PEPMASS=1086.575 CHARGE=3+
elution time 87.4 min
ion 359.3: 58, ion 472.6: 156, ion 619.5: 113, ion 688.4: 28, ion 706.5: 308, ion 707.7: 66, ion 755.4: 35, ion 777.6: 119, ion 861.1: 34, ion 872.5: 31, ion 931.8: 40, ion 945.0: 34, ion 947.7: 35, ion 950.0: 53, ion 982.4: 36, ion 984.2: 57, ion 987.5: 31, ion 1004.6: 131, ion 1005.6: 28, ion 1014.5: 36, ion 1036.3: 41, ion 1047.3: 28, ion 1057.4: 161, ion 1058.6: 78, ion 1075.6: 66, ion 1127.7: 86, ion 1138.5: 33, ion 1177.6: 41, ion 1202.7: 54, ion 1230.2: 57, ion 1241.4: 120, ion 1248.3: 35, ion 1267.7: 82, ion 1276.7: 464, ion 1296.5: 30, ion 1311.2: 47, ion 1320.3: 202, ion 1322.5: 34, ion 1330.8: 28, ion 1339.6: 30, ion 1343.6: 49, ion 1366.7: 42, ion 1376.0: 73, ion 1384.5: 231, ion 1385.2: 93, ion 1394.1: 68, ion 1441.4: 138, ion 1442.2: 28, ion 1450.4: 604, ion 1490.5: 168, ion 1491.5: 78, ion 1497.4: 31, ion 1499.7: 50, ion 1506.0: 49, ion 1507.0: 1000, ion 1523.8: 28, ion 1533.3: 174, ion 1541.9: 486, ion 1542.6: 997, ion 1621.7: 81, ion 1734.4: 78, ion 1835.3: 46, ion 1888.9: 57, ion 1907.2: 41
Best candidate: FLTSMWMSFVLFMITAYIANLASFLIAR (almost certain, 99%)
Modified residues: none | Share of listed intensity explained: 74%
Annotation: 359.3 = y3+; 472.6 = y4+; 619.5 = y5+; 688.4 = y6-H2O+; 706.5 = y6+; 707.7 = y6+ M+1; 777.6 = y7+; 945.0 = b16-H2O++; 987.5 = y9-NH3+; 1004.6 = y9+; 1005.6 = y9+ M+1; 1014.5 = y18++; 1075.6 = y10+; 1127.7 = b19++; 1202.7 = a10+; 1241.4 = b21++; 1267.7 = b22-H2O++; 1276.7 = b22++; 1311.2 = b23-H2O++; 1320.3 = b23++; 1330.8 = y23-H2O++; 1339.6 = y23++; 1343.6 = b11+; 1384.5 = b24-H2O++; 1441.4 = b25-H2O++; 1450.4 = b25++; 1490.5 = y26-H2O++ or b12+; 1507.0 = b26++; 1523.8 = y14+; 1533.3 = b27-H2O++; 1542.6 = b27++; 1621.7 = b13+; 1888.9 = b16-H2O+

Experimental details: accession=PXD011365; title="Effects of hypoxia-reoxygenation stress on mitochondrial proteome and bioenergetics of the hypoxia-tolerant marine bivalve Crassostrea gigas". This one is from Magallana gigas. Recorded for this sample: material: gill mitochondria. enzyme=trypsin. The experiment used CID for fragmentation. Fragment tolerance: 0.5 m/z.